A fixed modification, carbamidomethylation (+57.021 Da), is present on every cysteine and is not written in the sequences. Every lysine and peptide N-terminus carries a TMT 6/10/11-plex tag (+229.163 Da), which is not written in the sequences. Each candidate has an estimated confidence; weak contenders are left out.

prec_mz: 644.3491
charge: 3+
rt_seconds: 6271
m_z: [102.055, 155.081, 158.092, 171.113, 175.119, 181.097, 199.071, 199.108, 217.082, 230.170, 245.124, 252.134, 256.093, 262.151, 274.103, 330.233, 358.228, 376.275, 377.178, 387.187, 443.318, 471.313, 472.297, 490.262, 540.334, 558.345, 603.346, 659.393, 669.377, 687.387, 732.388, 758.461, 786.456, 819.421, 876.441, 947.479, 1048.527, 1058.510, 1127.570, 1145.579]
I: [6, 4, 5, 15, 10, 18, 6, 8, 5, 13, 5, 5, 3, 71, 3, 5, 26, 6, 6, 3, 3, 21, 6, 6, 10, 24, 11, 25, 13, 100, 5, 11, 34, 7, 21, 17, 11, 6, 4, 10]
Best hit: QLSEVPTAGSELIDSR, 99%
Mods: only the fixed ones; Molecular formula: C79[13C]4H140N21[15N]O30; Precursor error: +2.3 ppm; Intensity explained: 95%; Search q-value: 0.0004; Taxon: Mus musculus; Observed mass: 1930.025 Da; Residues whose order the peaks leave open: none
Fragment matches: imm E (102.055), y1-NH3 (158.092), internal-PT-CO (171.113), y1 (175.119), internal-PT-H2O (181.097), internal-SE-H2O (199.071), internal-PT (199.108), internal-SE (217.082), whole tag (230.170), y2-NH3 (245.124), internal-GSE-H2O (256.093), y2 (262.151), internal-GSE (274.103), a1 (330.233), b1 (358.228), y3 (377.178), internal-GSEL (387.187), a2 (443.318), b2 (471.313), y4 (490.262), b3-H2O (540.334), b3 (558.345), y5 (603.346), a4 (659.393), b4-H2O (669.377), b4 (687.387), y6 (732.388), a5 (758.461), b5 (786.456), y7 (819.421), y8 (876.441), y9 (947.479), y10 (1048.527), y11-H2O (1127.570), y11 (1145.579)

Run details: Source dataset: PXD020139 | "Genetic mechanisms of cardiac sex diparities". Organism of origin: Mus musculus. The sample: material: heart; mixed conditions: sexes and strains or genotypes in one TMT set; fraction: 3. The proteins underwent trypsin digestion. How were the spectra acquired? On Q Exactive HF, using HCD.